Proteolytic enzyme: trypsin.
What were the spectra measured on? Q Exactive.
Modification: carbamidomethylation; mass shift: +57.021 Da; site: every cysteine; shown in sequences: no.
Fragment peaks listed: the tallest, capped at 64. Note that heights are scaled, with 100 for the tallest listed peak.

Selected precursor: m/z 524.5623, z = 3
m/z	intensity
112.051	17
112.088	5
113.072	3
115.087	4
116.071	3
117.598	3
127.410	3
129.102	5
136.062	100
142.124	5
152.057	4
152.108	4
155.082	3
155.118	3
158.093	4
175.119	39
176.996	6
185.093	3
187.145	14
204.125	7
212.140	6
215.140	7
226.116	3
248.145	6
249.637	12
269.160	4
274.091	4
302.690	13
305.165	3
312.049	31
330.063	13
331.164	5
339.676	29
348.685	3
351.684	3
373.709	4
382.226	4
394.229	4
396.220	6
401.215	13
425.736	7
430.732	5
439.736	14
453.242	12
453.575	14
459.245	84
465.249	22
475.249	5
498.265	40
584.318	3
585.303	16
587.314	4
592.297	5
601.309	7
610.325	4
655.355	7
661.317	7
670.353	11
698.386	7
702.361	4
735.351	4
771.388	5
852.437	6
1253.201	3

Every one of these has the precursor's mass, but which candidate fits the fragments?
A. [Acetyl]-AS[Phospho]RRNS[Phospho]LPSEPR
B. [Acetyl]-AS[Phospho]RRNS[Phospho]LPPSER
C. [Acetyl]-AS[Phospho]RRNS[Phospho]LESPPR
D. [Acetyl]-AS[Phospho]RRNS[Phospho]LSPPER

Best fit: D
Matching b and y ions: 4 for A, 3 for B, 3 for C and 6 for D.

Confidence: 90%
Alternatives: [Acetyl]-AS[Phospho]RRNSLS[Phospho]PPER (confidence 5%)
Labelled peaks, taking the likeliest candidate:
112.088 → imm(R-NH3)
158.093 → y(1)-NH3
175.119 → y(1)
248.145 → b(4)-H3PO4^2
249.637 → y(4)^2
305.165 → b(5)-H3PO4^2
401.215 → y(3)
498.265 → y(4)
585.303 → y(5)
698.386 → y(6)